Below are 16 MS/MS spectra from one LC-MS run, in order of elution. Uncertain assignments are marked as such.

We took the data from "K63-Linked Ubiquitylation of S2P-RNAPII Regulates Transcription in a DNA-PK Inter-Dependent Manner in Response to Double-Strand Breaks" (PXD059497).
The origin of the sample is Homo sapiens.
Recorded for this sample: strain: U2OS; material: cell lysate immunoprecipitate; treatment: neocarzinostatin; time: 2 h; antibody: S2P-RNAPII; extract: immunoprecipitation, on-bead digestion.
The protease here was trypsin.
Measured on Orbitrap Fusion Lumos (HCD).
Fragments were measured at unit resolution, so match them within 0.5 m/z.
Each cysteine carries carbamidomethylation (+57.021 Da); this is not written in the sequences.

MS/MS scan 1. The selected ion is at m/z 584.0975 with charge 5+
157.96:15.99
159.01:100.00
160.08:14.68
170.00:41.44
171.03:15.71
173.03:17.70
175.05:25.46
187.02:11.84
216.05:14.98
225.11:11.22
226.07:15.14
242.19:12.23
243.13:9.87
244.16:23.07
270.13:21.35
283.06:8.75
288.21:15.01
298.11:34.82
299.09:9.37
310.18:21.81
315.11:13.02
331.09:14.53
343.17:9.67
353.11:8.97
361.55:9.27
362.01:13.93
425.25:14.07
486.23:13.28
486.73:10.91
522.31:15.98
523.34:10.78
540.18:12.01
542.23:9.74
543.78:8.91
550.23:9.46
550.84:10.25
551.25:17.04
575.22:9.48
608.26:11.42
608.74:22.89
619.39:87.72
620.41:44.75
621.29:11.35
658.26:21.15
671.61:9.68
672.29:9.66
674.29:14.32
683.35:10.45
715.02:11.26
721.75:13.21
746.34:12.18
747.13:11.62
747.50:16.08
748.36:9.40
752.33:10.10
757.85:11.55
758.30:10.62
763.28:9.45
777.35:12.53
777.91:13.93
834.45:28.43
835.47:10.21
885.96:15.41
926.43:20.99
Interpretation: WKSGWEENKSLQQVDEHSKPPHLR at M+1 - very high, 99%
Modifications: none; Matched intensity: 40%; Source protein: Pre-mRNA cleavage complex 2 protein Pcf11 (PCF11, O94913); Residues whose order the peaks leave open: W1-K2, S3-K9, S10-H17
Fragment annotation: 159.01 Imm-W | 175.05 y_1 | 288.21 y_2 | 298.11 b_2-NH3 | 315.11 b_2 | 425.25 y_3 | 522.31 y_4 | 619.39 y_5 | 620.41 y_5 13C | 746.34 a_6 | 747.50 y_6 | 748.36 y_6 13C | 834.45 y_7 | 835.47 y_7 13C | 885.96 y_15++

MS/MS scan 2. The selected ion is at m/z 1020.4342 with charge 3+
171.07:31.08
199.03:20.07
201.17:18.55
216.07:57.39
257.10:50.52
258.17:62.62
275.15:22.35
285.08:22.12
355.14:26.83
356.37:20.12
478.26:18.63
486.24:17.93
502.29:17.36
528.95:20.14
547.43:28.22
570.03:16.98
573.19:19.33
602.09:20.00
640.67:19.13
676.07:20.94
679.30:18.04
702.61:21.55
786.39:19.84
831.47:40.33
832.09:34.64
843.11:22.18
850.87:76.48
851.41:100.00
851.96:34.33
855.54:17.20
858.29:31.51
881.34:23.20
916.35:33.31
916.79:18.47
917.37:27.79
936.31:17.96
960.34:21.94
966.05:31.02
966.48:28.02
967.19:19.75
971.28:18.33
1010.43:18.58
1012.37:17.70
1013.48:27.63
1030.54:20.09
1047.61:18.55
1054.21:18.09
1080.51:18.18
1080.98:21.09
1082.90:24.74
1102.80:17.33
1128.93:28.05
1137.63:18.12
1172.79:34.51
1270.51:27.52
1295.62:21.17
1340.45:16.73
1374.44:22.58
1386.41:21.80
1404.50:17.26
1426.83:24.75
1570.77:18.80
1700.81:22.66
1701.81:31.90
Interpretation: NTS[+79.9663]SDNSDVEVMPAQSPREDEESSIQK - low, 50%; NTSS[+79.9663]DNSDVEVMPAQSPREDEESSIQK - very low, 25%; NTSSDNS[+79.9663]DVEVMPAQSPREDEESSIQK - very low, 10%
The site of the modification is ambiguous.
Source protein: Chromodomain-helicase-DNA-binding protein 8 (CHD8, Q9HCK8)
Fragment annotation, assuming the first: 199.03 b_2-NH3 | 216.07 b_2 | 257.10 y_2-H2O | 258.17 y_2-NH3 | 275.15 y_2 | 285.08 b_3-H3PO4 | 355.14 a_3 | 786.39 b_7 | 850.87 y_15++ | 916.35 y_16++ | 966.05 y_17++ | 1030.54 y_18++ | 1080.51 y_19++ | 1137.63 y_20++ | 1295.62 y_23++ | 1404.50 y_12 | 1700.81 y_15

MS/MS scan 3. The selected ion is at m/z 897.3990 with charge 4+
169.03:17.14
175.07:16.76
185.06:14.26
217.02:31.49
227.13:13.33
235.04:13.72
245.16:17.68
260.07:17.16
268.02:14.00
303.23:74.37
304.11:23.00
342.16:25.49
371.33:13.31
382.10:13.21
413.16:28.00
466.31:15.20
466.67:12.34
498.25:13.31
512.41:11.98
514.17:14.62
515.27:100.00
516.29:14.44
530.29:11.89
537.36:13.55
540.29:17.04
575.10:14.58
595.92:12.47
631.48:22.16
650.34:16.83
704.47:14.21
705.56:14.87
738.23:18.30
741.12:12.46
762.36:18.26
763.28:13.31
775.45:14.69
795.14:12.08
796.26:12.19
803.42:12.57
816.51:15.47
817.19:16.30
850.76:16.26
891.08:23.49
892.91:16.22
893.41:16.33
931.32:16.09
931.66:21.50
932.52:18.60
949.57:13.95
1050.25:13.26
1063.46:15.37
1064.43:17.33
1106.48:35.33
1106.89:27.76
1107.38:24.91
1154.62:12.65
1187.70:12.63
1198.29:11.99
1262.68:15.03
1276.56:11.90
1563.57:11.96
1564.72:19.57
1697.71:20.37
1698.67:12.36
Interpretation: MLPHAPGVQ[+0.9840]MQAIPEDAVHEDSGDEDGEDPDKR - high, 95%
Modifications: deamidation on Q9; Error: +1.3 ppm; Matched intensity: 44%; Source protein: Histone deacetylase 2 (HDAC2, Q92769); Residues whose order the peaks leave open: M1-L2, H4-G7, Q9-M10, Q11-I13, P14-H19, E20-E25, G27-D29, P30-D31
Fragment annotation: 175.07 y_1 | 217.02 a_2 | 227.13 b_2-H2O | 245.16 b_2 | 303.23 y_2 | 342.16 b_3 | 466.31 y_8++ | 498.25 y_4-NH3 | 515.27 y_4 | 516.29 y_4 13C | 704.47 b_7 | 738.23 y_20+++ | 775.45 a_8 | 803.42 b_8 | 816.51 y_7 | 892.91 precursor-H2O++++ | 931.32 y_8 | 1063.46 b_10 | 1106.48 y_20++ | 1262.68 y_23++ or b_12 | 1563.57 y_14 | 1697.71 b_32-H2O++

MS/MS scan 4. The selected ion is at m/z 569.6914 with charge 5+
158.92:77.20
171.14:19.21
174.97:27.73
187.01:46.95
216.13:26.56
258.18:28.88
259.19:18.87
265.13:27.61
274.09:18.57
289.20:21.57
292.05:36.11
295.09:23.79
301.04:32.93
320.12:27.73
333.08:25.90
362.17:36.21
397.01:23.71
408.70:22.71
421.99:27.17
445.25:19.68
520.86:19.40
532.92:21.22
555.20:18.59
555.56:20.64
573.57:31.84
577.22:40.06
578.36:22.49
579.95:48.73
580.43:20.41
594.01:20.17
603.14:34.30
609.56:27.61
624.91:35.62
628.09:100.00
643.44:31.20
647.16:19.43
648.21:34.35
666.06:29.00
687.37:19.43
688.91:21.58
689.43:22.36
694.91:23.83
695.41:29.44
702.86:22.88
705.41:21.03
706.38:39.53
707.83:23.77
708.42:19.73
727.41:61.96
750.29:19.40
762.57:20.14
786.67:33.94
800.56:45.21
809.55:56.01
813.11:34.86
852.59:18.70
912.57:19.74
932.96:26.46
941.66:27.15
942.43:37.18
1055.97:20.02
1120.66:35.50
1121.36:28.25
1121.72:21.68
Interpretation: VWYESPSLGSHSTYKPSKLEFLMR at M+2 - very high, 99%
Modifications: none; Matched intensity: 28%; Source protein: Putative ribosome-binding factor A, mitochondrial (RBFA, Q8N0V3); Residues whose order the peaks leave open: V1-L8, P16-L19, E20-M23
Fragment annotation: 158.92 Imm-W | 174.97 y_1 | 258.18 a_2 | 289.20 y_2-NH3 | 579.95 y_14+++ | 624.91 y_10++ | 628.09 y_16+++ | 666.06 b_12++ | 695.41 y_5 | 706.38 y_11++ | 800.56 y_13++ | 912.57 y_15++ | 1120.66 y_9

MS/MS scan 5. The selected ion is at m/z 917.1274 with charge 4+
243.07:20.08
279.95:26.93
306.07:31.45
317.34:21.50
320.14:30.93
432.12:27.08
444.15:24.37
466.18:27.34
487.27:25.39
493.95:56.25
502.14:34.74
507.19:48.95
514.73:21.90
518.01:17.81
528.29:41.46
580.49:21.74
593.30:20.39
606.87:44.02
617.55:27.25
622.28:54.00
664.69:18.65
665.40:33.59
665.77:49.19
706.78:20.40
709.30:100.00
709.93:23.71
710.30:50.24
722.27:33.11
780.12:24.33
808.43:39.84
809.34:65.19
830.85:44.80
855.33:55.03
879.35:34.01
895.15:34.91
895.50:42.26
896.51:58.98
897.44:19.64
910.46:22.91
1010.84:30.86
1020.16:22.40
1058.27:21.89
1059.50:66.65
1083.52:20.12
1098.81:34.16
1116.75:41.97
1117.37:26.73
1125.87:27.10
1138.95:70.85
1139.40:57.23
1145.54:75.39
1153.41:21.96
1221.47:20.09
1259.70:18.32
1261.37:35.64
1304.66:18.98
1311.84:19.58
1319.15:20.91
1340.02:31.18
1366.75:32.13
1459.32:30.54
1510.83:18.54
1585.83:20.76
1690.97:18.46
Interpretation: KRSS[+79.9663]SEDDDLDVESDFDDASINSYSVSDGSTSR - very low, 35%; KRSSS[+79.9663]EDDDLDVESDFDDASINSYSVSDGSTSR - very low, 35%; KRS[+79.9663]SSEDDDLDVESDFDDASINSYSVSDGSTSR - very low, 25%
The site of the modification is ambiguous.
Source protein: Chromodomain-helicase-DNA-binding protein 4 (CHD4, Q14839)
Fragment annotation, assuming the first: 432.12 y_4-H2O | 444.15 b_8-H3PO4++ | 507.19 y_5 | 528.29 b_5-H3PO4 | 622.28 y_6 | 664.69 b_11++ | 709.30 y_7 | 808.43 y_8 | 830.85 b_15-H3PO4++ | 895.50 y_9 | 1010.84 b_17++ | 1058.27 y_10 | 1059.50 b_18-H2O++ | 1098.81 b_20-H3PO4++ | 1145.54 y_11 | 1259.70 y_12 | 1261.37 b_22++ | 1304.66 b_23++ | 1690.97 y_31++

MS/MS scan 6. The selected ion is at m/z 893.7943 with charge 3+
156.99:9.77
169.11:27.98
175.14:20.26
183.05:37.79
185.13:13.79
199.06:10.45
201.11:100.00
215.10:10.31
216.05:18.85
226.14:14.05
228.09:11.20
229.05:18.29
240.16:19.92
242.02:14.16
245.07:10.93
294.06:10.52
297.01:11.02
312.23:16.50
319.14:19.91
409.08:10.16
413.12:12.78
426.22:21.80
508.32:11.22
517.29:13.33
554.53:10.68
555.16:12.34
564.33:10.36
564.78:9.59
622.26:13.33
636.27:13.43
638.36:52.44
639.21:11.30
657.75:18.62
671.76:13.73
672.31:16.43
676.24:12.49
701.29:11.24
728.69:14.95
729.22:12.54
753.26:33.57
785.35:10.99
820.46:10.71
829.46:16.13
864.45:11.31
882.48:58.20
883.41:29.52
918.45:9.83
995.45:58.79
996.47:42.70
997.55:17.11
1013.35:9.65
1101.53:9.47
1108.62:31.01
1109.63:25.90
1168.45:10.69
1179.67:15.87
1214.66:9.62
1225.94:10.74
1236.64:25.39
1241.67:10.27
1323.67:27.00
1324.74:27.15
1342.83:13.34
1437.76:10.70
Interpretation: EVPAKEKPSFELSGALLEDTNTFR at M+1 - very high, 99%
Modifications: none; Matched intensity: 52%; Source protein: Smad nuclear-interacting protein 1 (SNIP1, Q8TAD8); Residues whose order the peaks leave open: E1-V2, P3-E6, K7-L12, T20-F23
Fragment annotation: 175.14 y_1 | 201.11 a_2 | 229.05 b_2 | 508.32 b_5-NH3 | 636.27 b_6-H2O | 638.36 y_5 | 639.21 y_5 13C | 753.26 y_6 | 864.45 y_7-H2O | 882.48 y_7 | 883.41 y_7 13C | 995.45 y_8 | 996.47 y_8 13C | 1013.35 y_18++ | 1108.62 y_9 | 1109.63 y_9 13C | 1179.67 y_10 | 1214.66 a_11 | 1225.94 y_22++ | 1236.64 y_11 | 1323.67 y_12 | 1324.74 y_12 13C

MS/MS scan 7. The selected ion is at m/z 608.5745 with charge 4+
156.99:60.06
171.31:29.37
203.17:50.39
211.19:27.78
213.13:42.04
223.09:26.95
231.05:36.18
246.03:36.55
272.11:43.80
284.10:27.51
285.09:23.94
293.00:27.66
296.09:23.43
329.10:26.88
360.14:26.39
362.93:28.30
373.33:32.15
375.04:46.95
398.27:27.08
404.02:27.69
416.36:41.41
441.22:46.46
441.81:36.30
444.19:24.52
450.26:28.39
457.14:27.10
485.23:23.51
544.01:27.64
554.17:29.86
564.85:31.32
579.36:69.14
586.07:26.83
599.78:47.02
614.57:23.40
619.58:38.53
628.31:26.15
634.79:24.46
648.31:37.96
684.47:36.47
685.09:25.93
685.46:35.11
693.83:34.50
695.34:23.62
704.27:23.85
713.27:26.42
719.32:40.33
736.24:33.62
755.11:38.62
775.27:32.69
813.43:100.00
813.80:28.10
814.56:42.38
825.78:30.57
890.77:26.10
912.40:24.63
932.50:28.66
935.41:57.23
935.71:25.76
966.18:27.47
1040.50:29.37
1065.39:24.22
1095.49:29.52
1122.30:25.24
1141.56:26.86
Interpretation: KVFGFDSFKTPLQESATMAVVK at M+1 - very high, 99%
Modifications: none; Matched intensity: 22%; Source protein: ATP-dependent DNA helicase Q5 (RECQL5, O94762); Residues whose order the peaks leave open: K1-F3, G4-S7, F8-L12, E14-S15, T17-M18, A19-V20, V21-K22
Fragment annotation: 246.03 y_2 | 360.14 y_7++ | 375.04 b_3 | 398.27 y_4-H2O | 416.36 y_4 | 579.36 b_5 or b_10++ | 628.31 b_11++ or y_12-H2O++ | 648.31 y_6 | 684.47 b_12++ | 719.32 y_7 | 825.78 y_15++ | 935.41 y_9

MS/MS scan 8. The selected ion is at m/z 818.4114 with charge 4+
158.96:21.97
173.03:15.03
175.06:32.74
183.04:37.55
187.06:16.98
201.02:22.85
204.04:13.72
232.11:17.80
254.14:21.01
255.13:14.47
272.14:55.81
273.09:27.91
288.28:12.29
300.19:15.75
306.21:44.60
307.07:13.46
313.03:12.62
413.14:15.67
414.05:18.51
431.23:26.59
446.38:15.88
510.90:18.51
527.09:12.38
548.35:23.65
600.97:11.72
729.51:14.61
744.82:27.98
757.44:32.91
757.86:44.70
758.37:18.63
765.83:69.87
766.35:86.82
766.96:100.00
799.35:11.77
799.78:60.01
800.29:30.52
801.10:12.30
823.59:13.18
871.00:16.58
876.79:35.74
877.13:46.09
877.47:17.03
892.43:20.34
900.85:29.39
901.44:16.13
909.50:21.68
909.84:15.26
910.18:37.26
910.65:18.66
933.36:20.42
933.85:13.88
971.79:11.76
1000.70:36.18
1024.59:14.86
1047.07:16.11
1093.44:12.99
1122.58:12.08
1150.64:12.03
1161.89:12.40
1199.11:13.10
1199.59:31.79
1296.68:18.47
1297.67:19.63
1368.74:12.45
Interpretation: ISASNAVCAPLTWVPGDPRRPYPTDLEMR at M+1 - very high, 98%
Modifications: only the fixed ones; Matched intensity: 38%; Source protein: Mediator of RNA polymerase II transcription subunit 4 (MED4, Q9NPJ6); Residues whose order the peaks leave open: I1-S2, S4-N5, A6-V7, C8-A9, P10-L11, T12-V14, P15-D17, P18-P21, P23-D25, L26-E27
Fragment annotation: 158.96 Imm-W | 173.03 a_2 | 175.06 y_1 | 183.04 b_2-H2O | 201.02 b_2 | 254.14 b_3-H2O | 272.14 b_3 | 306.21 y_2 | 431.23 y_7++ | 548.35 y_4 | 600.97 y_15+++ | 729.51 y_18+++ | 765.83 y_12++ | 799.78 y_20+++ | 876.79 y_22+++ | 900.85 y_15++ | 910.18 b_18-H2O++ | 933.36 y_24+++ | 1024.59 y_8 | 1093.44 y_18++

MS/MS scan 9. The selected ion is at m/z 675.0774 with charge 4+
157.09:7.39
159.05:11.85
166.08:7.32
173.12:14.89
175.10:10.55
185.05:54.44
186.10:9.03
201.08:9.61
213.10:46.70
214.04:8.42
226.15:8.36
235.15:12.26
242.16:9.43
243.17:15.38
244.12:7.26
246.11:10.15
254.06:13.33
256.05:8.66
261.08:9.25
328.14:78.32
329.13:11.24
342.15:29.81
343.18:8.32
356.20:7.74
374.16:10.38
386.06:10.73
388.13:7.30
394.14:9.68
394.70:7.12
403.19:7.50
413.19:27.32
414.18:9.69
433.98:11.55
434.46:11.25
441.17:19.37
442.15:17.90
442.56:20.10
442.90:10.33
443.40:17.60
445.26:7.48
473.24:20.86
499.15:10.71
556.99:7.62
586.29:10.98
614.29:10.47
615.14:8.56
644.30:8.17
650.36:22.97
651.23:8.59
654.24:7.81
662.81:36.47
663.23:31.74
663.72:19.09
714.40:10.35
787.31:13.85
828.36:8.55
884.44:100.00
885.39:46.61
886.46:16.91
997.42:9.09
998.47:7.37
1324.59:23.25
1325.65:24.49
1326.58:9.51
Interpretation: VIEMIQNCLASLPDDLPHSEAGMR at M+1 - very high, 99%
Modifications: only the fixed ones; Matched intensity: 48%; Source protein: Mediator of RNA polymerase II transcription subunit 7 (MED7, O43513); Residues whose order the peaks leave open: V1-I2, C8-L12, S19-M23
Fragment annotation: 157.09 y_1-H2O | 175.10 y_1 | 185.05 a_2 | 213.10 b_2 | 342.15 b_3 | 394.14 y_7++ | 442.56 y_12+++ or y_8++ | 445.26 a_4 | 473.24 b_4 | 556.99 y_10++ | 586.29 b_5 | 614.29 y_11++ | 650.36 y_6 | 651.23 y_6 13C | 662.81 y_12++ | 714.40 b_6 | 787.31 y_7 | 828.36 b_7 | 884.44 y_8 | 885.39 y_8 13C | 997.42 y_9 | 998.47 y_9 13C | 1324.59 y_12

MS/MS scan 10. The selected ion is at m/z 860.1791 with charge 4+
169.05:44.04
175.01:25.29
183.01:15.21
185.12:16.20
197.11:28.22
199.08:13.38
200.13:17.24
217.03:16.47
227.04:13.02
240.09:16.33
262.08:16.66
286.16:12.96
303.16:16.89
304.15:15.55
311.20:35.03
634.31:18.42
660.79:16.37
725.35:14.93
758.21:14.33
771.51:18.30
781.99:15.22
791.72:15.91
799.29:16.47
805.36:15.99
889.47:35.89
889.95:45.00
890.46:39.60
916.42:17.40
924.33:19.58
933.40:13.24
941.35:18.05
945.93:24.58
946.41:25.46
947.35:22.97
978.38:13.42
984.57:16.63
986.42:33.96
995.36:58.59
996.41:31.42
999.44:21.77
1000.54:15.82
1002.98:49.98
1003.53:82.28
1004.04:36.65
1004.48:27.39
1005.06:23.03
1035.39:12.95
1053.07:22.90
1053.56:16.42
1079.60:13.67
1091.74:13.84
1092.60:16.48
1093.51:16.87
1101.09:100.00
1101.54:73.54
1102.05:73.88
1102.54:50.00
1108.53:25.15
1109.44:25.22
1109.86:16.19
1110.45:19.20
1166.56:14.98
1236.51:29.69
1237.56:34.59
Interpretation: SSEPEHQEALQPVNLSELESIVTERPQFSR at M+1 - low, 40%; SSEPEHQEALQPVNLSELESIVTERPQ[+0.9840]FSR - very low, 30%
Fragment annotation, assuming the first: 175.01 b_2 or y_1 | 262.08 y_2 | 286.16 b_3-H2O | 634.31 y_5 | 889.95 y_15++ | 924.33 b_8 | 945.93 y_16++ | 978.38 b_9-NH3 | 995.36 b_9 | 996.41 b_9 13C | 1002.98 y_17++ | 1101.09 y_19++ | 1108.53 b_10 | 1236.51 b_11

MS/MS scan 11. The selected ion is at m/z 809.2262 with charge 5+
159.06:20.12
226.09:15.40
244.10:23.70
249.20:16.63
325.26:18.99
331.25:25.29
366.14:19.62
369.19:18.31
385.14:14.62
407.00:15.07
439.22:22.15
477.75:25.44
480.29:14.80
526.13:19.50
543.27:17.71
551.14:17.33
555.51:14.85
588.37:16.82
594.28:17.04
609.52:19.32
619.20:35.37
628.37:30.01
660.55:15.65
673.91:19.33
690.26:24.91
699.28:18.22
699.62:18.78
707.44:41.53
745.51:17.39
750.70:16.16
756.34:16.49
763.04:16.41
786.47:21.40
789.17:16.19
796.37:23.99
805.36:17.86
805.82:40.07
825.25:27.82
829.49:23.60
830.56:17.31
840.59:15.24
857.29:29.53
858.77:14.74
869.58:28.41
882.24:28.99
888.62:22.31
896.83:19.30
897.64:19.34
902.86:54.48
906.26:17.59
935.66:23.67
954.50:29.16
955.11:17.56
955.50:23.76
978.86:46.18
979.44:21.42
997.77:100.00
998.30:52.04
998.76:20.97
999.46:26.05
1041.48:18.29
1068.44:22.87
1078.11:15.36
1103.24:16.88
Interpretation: DIHLDLPSNNNLVSKDTEEPLPVKESDQTLAALLSPK at M+1 - high, 85%
Modifications: none; Matched intensity: 21%; Source protein: Protein SON (SON, P18583); Residues whose order the peaks leave open: D1-H3, L4-D5, P7-D16, T17-D27, Q28-T29, A32-L34, P36-K37
Fragment annotation: 226.09 y_2-H2O | 244.10 y_2 | 331.25 y_3 | 366.14 b_3 | 407.00 y_8++ | 594.28 b_5 | 628.37 y_6 | 699.62 y_7 | 707.44 b_6 | 756.34 y_21+++ | 786.47 b_7-H2O | 805.82 precursor-H2O^5 | 888.62 b_16++ | 1041.48 y_10

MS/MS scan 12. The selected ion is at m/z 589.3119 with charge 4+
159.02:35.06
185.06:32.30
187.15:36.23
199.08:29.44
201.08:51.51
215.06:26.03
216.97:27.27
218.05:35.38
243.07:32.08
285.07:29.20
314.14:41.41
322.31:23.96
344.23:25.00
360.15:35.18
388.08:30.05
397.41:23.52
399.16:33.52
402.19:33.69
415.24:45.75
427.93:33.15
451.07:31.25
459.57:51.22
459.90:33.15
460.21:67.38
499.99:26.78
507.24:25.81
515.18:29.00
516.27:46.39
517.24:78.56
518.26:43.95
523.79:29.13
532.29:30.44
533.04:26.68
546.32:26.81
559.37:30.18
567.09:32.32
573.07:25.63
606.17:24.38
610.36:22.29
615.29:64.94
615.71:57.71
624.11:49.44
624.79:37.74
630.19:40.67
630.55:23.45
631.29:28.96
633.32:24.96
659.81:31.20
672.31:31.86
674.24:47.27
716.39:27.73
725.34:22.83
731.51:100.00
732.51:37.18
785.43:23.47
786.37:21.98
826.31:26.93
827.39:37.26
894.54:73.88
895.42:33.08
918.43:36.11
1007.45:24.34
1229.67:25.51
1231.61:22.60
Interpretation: KRQSSESDIESVIYTIEAVAK at M+1 - very high, 99%
Modifications: none; Matched intensity: 34%; Source protein: HMG box transcription factor BBX (BBX, Q8WY36); Residues whose order the peaks leave open: K1-R2, Q3-E6, E10-S11, A18-V19, A20-K21
Fragment annotation: 218.05 y_2 | 285.07 b_2 | 388.08 y_4 | 402.19 b_7++ | 459.90 b_8++ | 516.27 b_9++ | 517.24 y_5 | 624.11 b_11++ | 630.19 y_6 | 674.24 b_12++ | 716.39 b_6 | 731.51 y_7 | 732.51 y_7 13C | 785.43 b_7-H2O | 894.54 y_8 | 895.42 y_8 13C | 918.43 b_8 | 1007.45 y_9

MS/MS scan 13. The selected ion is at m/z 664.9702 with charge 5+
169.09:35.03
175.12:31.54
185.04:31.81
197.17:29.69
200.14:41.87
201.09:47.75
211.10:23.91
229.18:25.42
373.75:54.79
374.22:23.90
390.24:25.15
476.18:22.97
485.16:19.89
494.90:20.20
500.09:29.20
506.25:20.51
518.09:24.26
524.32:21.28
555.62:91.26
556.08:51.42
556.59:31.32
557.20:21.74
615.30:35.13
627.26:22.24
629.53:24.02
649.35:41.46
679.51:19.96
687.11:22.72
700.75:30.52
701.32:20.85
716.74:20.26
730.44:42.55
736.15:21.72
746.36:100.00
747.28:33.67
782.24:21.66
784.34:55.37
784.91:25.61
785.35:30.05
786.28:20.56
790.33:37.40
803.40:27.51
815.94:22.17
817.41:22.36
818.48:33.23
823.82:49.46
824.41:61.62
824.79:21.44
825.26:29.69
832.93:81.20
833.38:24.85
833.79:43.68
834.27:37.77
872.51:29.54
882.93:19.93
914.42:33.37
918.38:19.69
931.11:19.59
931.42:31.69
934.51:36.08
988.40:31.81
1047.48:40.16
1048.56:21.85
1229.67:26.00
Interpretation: YARPEWMIVTVLPVPPLSVRPAVVMQGSAR at M+1 - very high, 99%
Modifications: none; Matched intensity: 27%; Source protein: DNA-directed RNA polymerase II subunit RPB1 (POLR2A, P24928); Residues whose order the peaks leave open: Y1-W6, V9-L12, S18-P21, A22-V24, M25-Q26, G27-A29
Fragment annotation: 175.12 y_1 | 229.18 y_2-NH3 | 374.22 b_3-NH3 | 390.24 y_4 | 524.32 b_8++ | 649.35 y_6 | 679.51 y_13++ | 736.15 y_14++ | 784.34 y_15++ | 803.40 b_6 | 832.93 y_16++ | 882.93 y_17++ | 918.38 y_9 | 931.42 y_18++ | 934.51 b_7 | 1047.48 b_8 | 1048.56 b_8 13C | 1229.67 b_10-H2O

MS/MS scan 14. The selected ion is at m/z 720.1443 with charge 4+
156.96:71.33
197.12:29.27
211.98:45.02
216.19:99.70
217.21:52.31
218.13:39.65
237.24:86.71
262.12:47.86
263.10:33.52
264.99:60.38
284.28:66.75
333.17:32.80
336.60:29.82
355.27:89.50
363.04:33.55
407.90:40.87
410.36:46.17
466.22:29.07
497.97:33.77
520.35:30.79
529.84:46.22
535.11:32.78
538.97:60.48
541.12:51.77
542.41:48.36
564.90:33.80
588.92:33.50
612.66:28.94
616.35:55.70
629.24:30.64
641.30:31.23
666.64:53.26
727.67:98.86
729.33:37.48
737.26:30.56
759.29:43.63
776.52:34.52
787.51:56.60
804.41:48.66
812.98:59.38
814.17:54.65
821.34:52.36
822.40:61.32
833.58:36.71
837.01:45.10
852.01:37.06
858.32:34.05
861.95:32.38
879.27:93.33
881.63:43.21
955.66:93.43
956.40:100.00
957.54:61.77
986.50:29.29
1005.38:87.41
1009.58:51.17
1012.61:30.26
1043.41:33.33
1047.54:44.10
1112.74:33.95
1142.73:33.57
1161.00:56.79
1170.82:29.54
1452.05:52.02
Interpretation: AALDGTEREVLFFSGLSKPIALALDSR at M+1 - low, 40%
Fragment annotation: 262.12 y_2 | 407.90 b_8++ | 612.66 y_17+++ | 858.32 y_8 | 861.95 y_16++ | 955.66 y_9 | 1170.82 y_11

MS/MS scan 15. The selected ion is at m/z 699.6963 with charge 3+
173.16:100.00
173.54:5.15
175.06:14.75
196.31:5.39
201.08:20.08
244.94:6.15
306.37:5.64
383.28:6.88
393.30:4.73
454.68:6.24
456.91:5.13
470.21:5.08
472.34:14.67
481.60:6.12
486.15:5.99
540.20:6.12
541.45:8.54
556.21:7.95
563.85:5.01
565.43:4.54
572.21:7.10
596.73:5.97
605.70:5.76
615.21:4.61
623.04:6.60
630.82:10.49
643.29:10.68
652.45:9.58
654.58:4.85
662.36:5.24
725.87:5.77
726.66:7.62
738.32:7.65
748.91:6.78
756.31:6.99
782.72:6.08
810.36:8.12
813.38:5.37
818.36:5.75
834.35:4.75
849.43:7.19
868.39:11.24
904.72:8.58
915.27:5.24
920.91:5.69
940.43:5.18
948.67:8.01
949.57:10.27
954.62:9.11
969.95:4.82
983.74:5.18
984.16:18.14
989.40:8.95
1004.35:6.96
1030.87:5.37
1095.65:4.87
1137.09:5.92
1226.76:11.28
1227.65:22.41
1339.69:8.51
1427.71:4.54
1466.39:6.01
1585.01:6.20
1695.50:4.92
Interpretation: QSLAQAAAQEAGTLLDAGQPR at M+1 - moderate, 70%
Fragment annotation: 175.06 y_1 | 201.08 y_3++ or b_4++ | 563.85 b_12++ | 643.29 y_6 | 652.45 b_7-H2O | 738.32 y_7-H2O | 756.31 y_7 | 1227.65 y_12 or b_13

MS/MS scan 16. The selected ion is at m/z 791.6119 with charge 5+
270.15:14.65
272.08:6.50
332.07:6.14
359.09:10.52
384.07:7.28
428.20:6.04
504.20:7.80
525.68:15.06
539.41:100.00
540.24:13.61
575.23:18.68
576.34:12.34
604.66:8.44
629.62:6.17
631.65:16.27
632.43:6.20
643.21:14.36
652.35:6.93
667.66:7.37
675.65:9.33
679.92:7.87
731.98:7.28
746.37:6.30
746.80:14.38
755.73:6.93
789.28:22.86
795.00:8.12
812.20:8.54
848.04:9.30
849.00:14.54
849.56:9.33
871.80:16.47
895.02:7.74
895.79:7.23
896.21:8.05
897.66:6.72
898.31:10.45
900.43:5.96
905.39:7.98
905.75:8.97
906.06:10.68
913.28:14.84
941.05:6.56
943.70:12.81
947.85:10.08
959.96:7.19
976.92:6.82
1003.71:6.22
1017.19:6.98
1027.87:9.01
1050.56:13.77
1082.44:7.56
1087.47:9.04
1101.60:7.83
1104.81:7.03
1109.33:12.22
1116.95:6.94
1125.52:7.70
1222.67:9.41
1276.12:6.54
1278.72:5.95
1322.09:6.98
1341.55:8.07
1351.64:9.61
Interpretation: RNEQN[+0.9840]GAAAHVIAEDVKLLQFHVATMVDNELPGLPR - moderate, 80%; RN[+0.9840]EQNGAAAHVIAEDVKLLQFHVATMVDNELPGLPR - very low, 15%
The site of the modification is ambiguous.
Source protein: DNA-directed RNA polymerase II subunit RPB1 (POLR2A, P24928)
Fragment annotation, assuming the first: 270.15 y_5++ | 272.08 y_2 | 525.68 b_10++ | 539.41 y_5 | 540.24 y_5 13C | 575.23 b_11++ | 631.65 b_12++ | 643.21 b_5 | 652.35 y_6 | 731.98 b_14++ | 789.28 b_15++ | 871.80 b_24+++ | 898.31 y_24+++ or y_16++ | 905.75 b_25+++ | 913.28 b_9 | 1050.56 b_10 | 1109.33 y_10 | 1341.55 y_12